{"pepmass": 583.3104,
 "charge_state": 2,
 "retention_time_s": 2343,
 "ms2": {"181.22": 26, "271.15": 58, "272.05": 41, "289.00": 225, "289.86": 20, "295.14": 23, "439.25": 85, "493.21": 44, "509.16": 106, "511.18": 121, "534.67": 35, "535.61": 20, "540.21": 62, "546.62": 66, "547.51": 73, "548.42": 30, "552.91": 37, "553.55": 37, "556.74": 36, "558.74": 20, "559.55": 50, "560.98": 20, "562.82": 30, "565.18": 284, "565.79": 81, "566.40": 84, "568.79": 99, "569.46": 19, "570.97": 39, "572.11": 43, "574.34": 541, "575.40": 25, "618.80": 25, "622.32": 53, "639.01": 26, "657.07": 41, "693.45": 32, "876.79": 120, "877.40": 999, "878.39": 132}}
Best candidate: C(cam)QPSAITLNR(+6) [0.99]
Mods: carbamidomethylation on C1 and a heavy SILAC label on R10
Molecular formula: C41[13C]6H82N16O16S
Calculated mass: 1164.6017 Da
Mass error: +3.9 ppm
Bonds covered: 5 of 9
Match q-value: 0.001
Organism: Mus musculus
Measured neutral mass: 1164.606 Da
Order not fixed by the main ion series: C1-Q2, P3-S4, T7-L8, N9-R10
Peak identities: 877.40 = y8 | 574.34 = parent-18^2 | 289.00 = b2 | 878.39 = y8 M+1 | 509.16 = y4 | 439.25 = y8^2 | 622.32 = y5 | 657.07 = b6 | 693.45 = y6 | 295.14 = y2

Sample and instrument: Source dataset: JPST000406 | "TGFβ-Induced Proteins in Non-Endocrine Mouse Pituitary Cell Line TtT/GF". Sample species: Mus musculus. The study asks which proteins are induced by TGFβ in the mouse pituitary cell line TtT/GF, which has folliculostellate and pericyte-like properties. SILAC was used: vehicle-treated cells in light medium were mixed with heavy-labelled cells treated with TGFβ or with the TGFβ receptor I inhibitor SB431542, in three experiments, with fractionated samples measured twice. Conditions of this sample: strain: TtT/GF; material: cultured cells; silac mix: vehicle (light) and SB431542 TGFβ receptor I inhibitor (heavy); fraction: fraction 20. Protease used: trypsin. Instrument = LTQ Orbitrap. Expect fragment mass errors of up to 0.5 m/z.